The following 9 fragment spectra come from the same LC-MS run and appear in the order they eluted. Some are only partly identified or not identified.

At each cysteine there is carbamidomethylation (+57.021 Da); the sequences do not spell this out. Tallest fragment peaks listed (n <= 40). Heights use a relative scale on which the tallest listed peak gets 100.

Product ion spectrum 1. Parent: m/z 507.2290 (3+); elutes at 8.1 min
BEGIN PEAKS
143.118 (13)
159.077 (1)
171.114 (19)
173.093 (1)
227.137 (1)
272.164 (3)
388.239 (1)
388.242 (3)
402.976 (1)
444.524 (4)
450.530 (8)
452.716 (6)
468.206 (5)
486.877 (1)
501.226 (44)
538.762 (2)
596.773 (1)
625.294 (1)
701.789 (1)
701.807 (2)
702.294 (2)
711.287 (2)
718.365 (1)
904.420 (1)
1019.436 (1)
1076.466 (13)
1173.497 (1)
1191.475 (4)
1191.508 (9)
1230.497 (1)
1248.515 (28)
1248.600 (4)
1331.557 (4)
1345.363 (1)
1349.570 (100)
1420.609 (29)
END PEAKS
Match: not identified
Measured neutral mass: 1518.665 Da

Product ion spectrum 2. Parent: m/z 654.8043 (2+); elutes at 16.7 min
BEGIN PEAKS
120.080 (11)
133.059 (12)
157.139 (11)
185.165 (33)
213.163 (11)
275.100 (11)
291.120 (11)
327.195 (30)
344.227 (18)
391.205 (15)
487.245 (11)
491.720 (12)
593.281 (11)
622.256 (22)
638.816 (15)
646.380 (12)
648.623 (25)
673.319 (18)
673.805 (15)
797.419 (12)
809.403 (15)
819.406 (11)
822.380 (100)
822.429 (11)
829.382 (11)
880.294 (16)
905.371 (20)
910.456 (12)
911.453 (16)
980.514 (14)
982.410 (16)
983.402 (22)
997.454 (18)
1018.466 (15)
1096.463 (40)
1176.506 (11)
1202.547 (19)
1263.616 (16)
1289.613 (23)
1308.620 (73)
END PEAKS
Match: VLNCPGNYM[+15.9949]PK
Estimated confidence: 70%
Measured neutral mass: 1307.594 Da
Ion assignments:
BEGIN PEAKS
120.080 (11) "?"
133.059 (12) "?"
157.139 (11) "?"
185.165 (33) "a2"
213.163 (11) "b2"
275.100 (11) "?"
291.120 (11) "?"
327.195 (30) "?"
344.227 (18) "?"
391.205 (15) "y3"
487.245 (11) "b4"
491.720 (12) "y8 2+"
593.281 (11) "?"
622.256 (22) "?"
638.816 (15) "?"
646.380 (12) "?"
648.623 (25) "?"
673.319 (18) "?"
673.805 (15) "?"
797.419 (12) "?"
809.403 (15) "?"
819.406 (11) "?"
822.380 (100) "y7"
822.429 (11) "?"
829.382 (11) "?"
880.294 (16) "?"
905.371 (20) "?"
910.456 (12) "?"
911.453 (16) "?"
980.514 (14) "?"
982.410 (16) "y8"
983.402 (22) "?"
997.454 (18) "?"
1018.466 (15) "?"
1096.463 (40) "y9"
1176.506 (11) "?"
1202.547 (19) "?"
1263.616 (16) "?"
1289.613 (23) "?"
1308.620 (73) "p"
END PEAKS

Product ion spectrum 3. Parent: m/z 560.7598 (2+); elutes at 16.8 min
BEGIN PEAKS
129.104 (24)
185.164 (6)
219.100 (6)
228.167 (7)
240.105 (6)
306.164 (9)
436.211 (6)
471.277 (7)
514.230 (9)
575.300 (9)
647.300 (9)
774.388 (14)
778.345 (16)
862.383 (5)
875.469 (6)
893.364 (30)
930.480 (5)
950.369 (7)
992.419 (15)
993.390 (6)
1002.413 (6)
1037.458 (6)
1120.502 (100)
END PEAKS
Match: KVDMPDEMR
Estimated confidence: 75%
Measured neutral mass: 1119.505 Da
Ion assignments:
BEGIN PEAKS
129.104 (24) "?"
185.164 (6) "?"
219.100 (6) "?"
228.167 (7) "b2"
240.105 (6) "?"
306.164 (9) "y2"
436.211 (6) "?"
471.277 (7) "?"
514.230 (9) "?"
575.300 (9) "?"
647.300 (9) "?"
774.388 (14) "?"
778.345 (16) "?"
862.383 (5) "?"
875.469 (6) "?"
893.364 (30) "y7"
930.480 (5) "?"
950.369 (7) "?"
992.419 (15) "y8"
993.390 (6) "?"
1002.413 (6) "?"
1037.458 (6) "?"
1120.502 (100) "?"
END PEAKS

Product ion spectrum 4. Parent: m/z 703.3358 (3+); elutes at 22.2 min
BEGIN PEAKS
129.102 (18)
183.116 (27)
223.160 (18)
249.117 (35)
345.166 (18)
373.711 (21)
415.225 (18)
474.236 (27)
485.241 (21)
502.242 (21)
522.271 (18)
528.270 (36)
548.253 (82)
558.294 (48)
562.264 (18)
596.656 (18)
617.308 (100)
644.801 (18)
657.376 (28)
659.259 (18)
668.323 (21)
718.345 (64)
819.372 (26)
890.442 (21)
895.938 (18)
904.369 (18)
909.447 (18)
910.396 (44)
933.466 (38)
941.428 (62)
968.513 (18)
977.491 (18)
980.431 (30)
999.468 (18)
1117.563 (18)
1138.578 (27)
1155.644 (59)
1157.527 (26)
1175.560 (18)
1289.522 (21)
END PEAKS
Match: unknown
Measured neutral mass: 2106.986 Da

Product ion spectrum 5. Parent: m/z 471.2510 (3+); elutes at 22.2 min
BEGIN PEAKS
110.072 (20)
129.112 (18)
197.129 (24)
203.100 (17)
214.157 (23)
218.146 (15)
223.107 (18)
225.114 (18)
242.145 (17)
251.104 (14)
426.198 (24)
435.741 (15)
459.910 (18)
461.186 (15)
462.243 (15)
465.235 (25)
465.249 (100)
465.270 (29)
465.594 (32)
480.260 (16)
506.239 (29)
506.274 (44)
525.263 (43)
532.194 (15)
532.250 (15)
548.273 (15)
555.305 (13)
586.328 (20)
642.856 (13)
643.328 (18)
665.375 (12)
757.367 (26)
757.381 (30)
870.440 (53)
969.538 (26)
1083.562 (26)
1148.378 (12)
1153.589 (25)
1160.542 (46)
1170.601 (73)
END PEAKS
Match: QLSNVLNHPSFR
Estimated confidence: 95%
Measured neutral mass: 1410.731 Da
Ion assignments:
BEGIN PEAKS
110.072 (20) "H immonium"
129.112 (18) "?"
197.129 (24) "?"
203.100 (17) "?"
214.157 (23) "a2"
218.146 (15) "?"
223.107 (18) "?"
225.114 (18) "?"
242.145 (17) "?"
251.104 (14) "?"
426.198 (24) "b4-NH3"
435.741 (15) "y7 2+"
459.910 (18) "?"
461.186 (15) "?"
462.243 (15) "?"
465.235 (25) "?"
465.249 (100) "p-H2O 3+"
465.270 (29) "?"
465.594 (32) "?"
480.260 (16) "?"
506.239 (29) "?"
506.274 (44) "y4"
525.263 (43) "b5-NH3"
532.194 (15) "?"
532.250 (15) "?"
548.273 (15) "?"
555.305 (13) "?"
586.328 (20) "?"
642.856 (13) "?"
643.328 (18) "y5"
665.375 (12) "?"
757.367 (26) "?"
757.381 (30) "y6"
870.440 (53) "?"
969.538 (26) "y8"
1083.562 (26) "y9"
1148.378 (12) "?"
1153.589 (25) "y10-NH3"
1160.542 (46) "?"
1170.601 (73) "y10"
END PEAKS

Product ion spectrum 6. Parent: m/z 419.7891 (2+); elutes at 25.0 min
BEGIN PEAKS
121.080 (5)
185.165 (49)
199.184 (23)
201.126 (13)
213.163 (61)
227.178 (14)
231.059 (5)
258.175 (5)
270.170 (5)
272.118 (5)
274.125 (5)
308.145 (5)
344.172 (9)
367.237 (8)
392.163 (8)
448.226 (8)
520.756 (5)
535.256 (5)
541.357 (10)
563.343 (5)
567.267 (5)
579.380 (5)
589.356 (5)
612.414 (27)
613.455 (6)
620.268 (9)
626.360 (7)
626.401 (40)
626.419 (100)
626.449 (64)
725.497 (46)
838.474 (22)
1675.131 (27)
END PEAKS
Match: IIAPALLK
Estimated confidence: 55%
Measured neutral mass: 837.564 Da
Ion assignments:
BEGIN PEAKS
121.080 (5) "?"
185.165 (49) "?"
199.184 (23) "a2"
201.126 (13) "?"
213.163 (61) "?"
227.178 (14) "b2"
231.059 (5) "?"
258.175 (5) "?"
270.170 (5) "?"
272.118 (5) "?"
274.125 (5) "?"
308.145 (5) "?"
344.172 (9) "?"
367.237 (8) "?"
392.163 (8) "?"
448.226 (8) "?"
520.756 (5) "?"
535.256 (5) "?"
541.357 (10) "?"
563.343 (5) "?"
567.267 (5) "?"
579.380 (5) "b6"
589.356 (5) "?"
612.414 (27) "y6"
613.455 (6) "?"
620.268 (9) "?"
626.360 (7) "?"
626.401 (40) "?"
626.419 (100) "?"
626.449 (64) "?"
725.497 (46) "y7"
838.474 (22) "?"
1675.131 (27) "?"
END PEAKS

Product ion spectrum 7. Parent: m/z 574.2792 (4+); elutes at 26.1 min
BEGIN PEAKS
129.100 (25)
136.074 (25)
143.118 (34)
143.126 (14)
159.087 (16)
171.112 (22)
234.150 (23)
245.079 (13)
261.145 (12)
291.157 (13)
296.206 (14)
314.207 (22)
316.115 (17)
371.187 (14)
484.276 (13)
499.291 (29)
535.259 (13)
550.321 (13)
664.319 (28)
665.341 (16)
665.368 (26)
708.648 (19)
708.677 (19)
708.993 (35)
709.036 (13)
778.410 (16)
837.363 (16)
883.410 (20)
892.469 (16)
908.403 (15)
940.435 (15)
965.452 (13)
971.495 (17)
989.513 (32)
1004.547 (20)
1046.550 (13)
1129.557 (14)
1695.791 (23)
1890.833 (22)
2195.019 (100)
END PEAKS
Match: unidentified
Measured neutral mass: 2293.088 Da

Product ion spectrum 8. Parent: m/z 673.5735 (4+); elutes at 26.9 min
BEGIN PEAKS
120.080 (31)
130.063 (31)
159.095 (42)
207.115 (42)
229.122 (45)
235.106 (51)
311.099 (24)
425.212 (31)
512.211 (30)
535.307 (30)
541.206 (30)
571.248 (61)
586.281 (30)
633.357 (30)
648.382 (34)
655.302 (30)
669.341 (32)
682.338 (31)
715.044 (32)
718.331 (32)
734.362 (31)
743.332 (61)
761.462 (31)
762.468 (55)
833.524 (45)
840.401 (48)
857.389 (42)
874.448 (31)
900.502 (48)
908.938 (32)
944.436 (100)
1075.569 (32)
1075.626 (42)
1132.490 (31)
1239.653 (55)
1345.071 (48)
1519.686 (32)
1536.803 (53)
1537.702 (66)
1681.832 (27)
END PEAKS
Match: no confident match
Measured neutral mass: 2690.265 Da

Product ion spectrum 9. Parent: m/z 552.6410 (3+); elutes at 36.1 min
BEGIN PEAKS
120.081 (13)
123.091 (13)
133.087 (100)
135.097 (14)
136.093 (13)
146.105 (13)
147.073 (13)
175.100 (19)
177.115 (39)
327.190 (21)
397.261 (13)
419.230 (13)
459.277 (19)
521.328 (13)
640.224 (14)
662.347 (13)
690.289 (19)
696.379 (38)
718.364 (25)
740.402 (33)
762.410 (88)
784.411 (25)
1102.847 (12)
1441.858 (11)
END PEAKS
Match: no peptide assigned
Measured neutral mass: 1654.901 Da

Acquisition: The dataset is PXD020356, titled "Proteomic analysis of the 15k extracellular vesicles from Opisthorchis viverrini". Taxonomy: Opisthorchis viverrini. The study characterises the proteome of the larger extracellular vesicles (microvesicles pelleting at 15,000 g) released by the liver fluke Opisthorchis viverrini. Vesicles were split into surface-exposed peptides, luminal cargo and membrane-associated proteins, and each fraction was analysed by LC-MS/MS. Sample details: material: extracellular vesicles pelleting at 15,000 g (microvesicles); extract: EV cargo (luminal) proteins. Enzymatic digestion was performed using trypsin. Instrument = TripleTOF 6600.